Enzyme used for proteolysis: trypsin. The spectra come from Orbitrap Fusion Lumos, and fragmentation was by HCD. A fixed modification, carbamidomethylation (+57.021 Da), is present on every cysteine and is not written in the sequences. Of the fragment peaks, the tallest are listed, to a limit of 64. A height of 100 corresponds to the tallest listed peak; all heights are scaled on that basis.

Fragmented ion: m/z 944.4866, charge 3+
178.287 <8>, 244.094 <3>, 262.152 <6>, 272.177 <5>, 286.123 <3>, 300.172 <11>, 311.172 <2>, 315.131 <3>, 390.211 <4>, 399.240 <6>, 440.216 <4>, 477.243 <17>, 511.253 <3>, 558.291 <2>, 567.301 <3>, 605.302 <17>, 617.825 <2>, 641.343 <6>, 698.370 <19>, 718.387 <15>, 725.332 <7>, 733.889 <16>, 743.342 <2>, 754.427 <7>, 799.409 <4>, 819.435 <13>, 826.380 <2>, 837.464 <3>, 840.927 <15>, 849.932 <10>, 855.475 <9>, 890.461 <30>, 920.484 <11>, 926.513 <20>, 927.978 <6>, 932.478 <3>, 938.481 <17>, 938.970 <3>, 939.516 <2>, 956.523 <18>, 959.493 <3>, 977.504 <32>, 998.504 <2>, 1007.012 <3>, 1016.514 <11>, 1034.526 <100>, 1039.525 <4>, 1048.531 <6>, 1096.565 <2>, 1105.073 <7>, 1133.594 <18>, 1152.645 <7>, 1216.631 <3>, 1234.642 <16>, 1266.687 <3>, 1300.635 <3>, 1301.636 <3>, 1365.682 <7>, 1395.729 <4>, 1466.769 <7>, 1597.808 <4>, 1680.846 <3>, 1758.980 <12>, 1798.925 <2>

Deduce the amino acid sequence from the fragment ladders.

The precursor, m/z 944.4866 with charge state 3+, has neutral mass 2830.438 Da.

Reading from the C-terminal end, the y series starts at water plus a proton (19.018):
y2 262.152: +243.134 = a gap that may be D + K, or R + S (this step gives no order)
y3 390.211: +128.059 = Q
y4 477.243: +87.032 = S
y5 605.302: +128.059 = Q
y6 718.387: +113.085 = L/I
y7 819.435: +101.048 = T
y8 920.484: +101.049 = T
y9 977.504: +57.020 = G
y10 1034.526: +57.022 = G
y11 1133.594: +99.068 = V
y12 1234.642: +101.048 = T
y13 1365.682: +131.040 = M
The gap from the last y ion to the whole peptide (MH+) is 1465.76, which corresponds to a gap, left open

b ions, from the N-terminus, starting at a proton (1.007):
b2 300.172: +299.165 = a gap that may be L/I + W (this step gives no order)
b3 399.240: +99.068 = V
b? 641.343: +242.103 = a gap that may be N + Q (this step gives no order)
b? 754.427: +113.084 = L/I
b? 855.475: +101.048 = T
b? 956.523: +101.048 = T
b? 1152.645: +196.122 = a gap that may be P + V (this step gives no order)
b? 1266.687: +114.042 = N
b? 1395.729: +129.042 = E
b? 1466.769: +71.040 = A
b? 1597.808: +131.039 = M

What the steps support is {299.165}V{242.103}LTT{196.122}NEAMTVGGTTLQSQ{243.134}; they leave the rest open. Each L may be isoleucine.

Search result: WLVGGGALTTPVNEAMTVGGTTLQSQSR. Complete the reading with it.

299.165: WL, 299.163 by calculation
242.103: GGGA, 242.102 by calculation
196.122: PV, 196.121 by calculation
243.134: SR, 243.133 by calculation
Peptide mass: 2830.428 Da (calculated).

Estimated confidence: secure, 98%
Peak identities: int. NE = 244.094, y2 = 262.152, a2 = 272.177, b2 = 300.172, int. PVN = 311.172, int. NEA = 315.131, y3 = 390.211, b3 = 399.240, int. PVNE = 440.216, y4 = 477.243, int. PVNEA = 511.253, y11-H2O^2 = 558.291, y11^2 = 567.301, y5 = 605.302, y12^2 = 617.825, b7 = 641.343, y6 = 718.387, b8 = 754.427, y7 = 819.435, b9-H2O = 837.464, b9 = 855.475, y8 = 920.484, b10 = 956.523, y9-H2O = 959.493, y9 = 977.504, y10-H2O = 1016.514, y10 = 1034.526, y20^2 = 1039.525, y11 = 1133.594, b12 = 1152.645, y12-H2O = 1216.631, y12 = 1234.642, b13 = 1266.687, y13 = 1365.682, b14 = 1395.729, b15 = 1466.769, b16 = 1597.808, b17-H2O = 1680.846